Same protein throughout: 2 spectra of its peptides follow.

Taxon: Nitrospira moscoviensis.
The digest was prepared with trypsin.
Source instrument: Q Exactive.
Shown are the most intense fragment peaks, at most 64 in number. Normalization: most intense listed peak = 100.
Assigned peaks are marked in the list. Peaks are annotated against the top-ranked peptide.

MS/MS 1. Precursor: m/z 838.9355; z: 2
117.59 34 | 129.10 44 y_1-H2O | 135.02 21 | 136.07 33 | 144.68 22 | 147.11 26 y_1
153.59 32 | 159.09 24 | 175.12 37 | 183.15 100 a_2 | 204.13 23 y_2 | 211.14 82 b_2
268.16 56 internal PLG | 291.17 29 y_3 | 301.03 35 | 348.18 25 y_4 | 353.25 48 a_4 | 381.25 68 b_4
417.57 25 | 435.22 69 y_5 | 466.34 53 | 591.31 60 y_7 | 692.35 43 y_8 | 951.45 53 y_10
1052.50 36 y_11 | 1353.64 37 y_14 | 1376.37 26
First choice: IPLGLMTC[Carbamidomethyl]VTGVSGSGK
ID confidence: firm

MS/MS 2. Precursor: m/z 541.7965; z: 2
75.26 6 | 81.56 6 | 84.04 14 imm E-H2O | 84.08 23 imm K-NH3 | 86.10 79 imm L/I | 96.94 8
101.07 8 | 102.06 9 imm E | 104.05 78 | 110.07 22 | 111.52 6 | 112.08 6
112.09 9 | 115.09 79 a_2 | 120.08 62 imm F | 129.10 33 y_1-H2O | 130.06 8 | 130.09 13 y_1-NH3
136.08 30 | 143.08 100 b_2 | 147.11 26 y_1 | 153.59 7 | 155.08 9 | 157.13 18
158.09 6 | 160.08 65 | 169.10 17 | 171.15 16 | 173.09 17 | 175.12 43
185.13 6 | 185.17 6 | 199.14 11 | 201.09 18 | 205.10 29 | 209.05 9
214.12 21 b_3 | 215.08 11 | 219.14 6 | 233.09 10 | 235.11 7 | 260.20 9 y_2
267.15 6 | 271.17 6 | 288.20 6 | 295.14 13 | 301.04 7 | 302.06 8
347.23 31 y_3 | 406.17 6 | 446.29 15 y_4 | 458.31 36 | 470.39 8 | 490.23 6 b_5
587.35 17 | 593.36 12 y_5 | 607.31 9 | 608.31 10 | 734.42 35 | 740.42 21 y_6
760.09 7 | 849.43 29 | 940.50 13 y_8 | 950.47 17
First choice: AAAEFFVSLK
ID confidence: firm

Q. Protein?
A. UvrABC system protein A (uvrA, A0A0K2G7P1).

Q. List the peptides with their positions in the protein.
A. AAAEFFVSLK (335-344), IPLGLMTCVTGVSGSGK (525-541).

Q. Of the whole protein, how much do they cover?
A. Coverage 3% (27/836 residues).